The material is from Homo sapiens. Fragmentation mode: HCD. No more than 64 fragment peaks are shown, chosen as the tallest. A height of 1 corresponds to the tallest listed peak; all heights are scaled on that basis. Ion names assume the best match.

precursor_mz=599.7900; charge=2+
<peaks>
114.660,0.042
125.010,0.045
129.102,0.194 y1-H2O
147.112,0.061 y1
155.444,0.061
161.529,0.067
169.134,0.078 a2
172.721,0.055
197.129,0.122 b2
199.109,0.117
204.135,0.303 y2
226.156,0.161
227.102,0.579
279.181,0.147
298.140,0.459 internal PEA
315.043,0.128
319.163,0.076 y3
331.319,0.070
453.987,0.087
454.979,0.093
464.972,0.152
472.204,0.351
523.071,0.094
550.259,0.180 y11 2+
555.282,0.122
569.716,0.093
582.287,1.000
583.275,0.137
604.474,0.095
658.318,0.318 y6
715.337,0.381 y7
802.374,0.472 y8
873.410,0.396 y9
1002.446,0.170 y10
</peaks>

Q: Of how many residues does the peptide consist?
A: The peptide has 12 residues.

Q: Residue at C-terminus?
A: Lysine, K.

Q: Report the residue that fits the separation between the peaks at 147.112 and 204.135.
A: The residue mass of glycine (G) is 57.021, which matches the gap of 57.023.

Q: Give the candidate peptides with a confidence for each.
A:
1. VPEASGPQNN(+0.98)GK	98%

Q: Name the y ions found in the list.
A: y1, y2, y3, y6, y7, y8, y9, y10 and y11.